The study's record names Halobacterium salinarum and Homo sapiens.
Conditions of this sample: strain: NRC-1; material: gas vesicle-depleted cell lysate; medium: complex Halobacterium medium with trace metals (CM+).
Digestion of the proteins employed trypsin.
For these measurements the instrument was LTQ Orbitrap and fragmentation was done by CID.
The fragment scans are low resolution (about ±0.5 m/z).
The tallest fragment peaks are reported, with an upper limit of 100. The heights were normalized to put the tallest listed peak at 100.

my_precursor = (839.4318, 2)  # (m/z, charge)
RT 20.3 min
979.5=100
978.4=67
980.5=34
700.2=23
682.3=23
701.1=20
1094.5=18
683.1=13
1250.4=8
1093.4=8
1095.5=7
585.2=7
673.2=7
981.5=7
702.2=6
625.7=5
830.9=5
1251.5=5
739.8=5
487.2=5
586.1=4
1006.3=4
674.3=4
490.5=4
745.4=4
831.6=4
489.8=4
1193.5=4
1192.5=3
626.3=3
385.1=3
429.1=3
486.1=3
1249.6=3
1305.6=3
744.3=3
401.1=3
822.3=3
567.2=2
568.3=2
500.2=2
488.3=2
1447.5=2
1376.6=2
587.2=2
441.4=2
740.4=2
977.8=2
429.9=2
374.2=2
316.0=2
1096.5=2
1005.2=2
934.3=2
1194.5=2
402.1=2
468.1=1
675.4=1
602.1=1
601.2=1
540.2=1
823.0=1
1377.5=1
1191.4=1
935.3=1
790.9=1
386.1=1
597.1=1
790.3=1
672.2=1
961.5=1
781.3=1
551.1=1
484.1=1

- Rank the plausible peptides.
  VTDIGVDPHAGEIAAGR, 99%

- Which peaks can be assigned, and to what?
  401.1 a4
429.1 b4
486.1 b5
487.2 y5
488.3 y5 isotope
489.8 y10++
567.2 b6-H2O
585.2 b6
673.2 y7
682.3 b7-H2O
683.1 b7-H2O isotope
700.2 b7
744.3 y8
978.4 y10
1093.4 y11
1192.5 y12
1249.6 y13